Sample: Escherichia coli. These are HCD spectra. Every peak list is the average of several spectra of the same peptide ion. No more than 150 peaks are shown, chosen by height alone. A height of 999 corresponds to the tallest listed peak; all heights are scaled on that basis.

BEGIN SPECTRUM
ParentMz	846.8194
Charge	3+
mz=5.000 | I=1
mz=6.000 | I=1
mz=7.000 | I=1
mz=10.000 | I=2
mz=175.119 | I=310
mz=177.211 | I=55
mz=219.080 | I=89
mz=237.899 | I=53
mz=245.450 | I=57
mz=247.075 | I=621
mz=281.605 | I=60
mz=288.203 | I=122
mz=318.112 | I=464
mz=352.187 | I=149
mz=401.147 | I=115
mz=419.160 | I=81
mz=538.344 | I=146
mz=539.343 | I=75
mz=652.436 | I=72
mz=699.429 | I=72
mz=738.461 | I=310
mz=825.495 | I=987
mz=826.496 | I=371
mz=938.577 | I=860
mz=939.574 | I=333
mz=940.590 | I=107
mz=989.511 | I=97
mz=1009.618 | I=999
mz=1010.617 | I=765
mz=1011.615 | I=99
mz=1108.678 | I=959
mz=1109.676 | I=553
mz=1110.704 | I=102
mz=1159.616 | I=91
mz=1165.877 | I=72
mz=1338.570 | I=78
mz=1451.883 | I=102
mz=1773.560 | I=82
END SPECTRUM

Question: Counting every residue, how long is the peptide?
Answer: 24 residues.

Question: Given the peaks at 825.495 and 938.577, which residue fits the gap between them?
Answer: gap=113.082; residue=leucine or isoleucine (L/I); residue mass=113.084

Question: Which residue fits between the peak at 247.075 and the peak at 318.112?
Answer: The observed gap, 71.037, agrees with the residue mass of alanine (A), 71.037.

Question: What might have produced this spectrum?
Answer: MDATSLKNKVAASIVAISSIHLLR
Confidence: near certain, 99%
Alternative assignments: none in contention

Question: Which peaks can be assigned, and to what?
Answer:
  175.119 y1
  219.080 a2
  247.075 b2
  288.203 y2
  318.112 b3
  401.147 b4-18
  419.160 b4
  538.344 y4
  539.343 y4 13C
  738.461 y6
  825.495 y7
  826.496 y7 13C
  938.577 y8
  939.574 y8 13C
  940.590 y8 13C2
  989.511 b9
  1009.618 y9
  1010.617 y9 13C
  1011.615 y9 13C2
  1108.678 y10
  1109.676 y10 13C
  1159.616 b11

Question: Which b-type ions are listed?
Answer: b2, b3, b4, b9 and b11.

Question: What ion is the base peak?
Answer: m/z 1009.618 is identified as y9, representing the last 9 residues (AISSIHLLR), charge 1+.

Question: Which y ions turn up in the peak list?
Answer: y1, y2, y4, y6, y7, y8, y9 and y10.

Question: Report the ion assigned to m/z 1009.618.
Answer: What appears at m/z 1009.618 is y9, namely the last 9 residues (AISSIHLLR), charge 1+.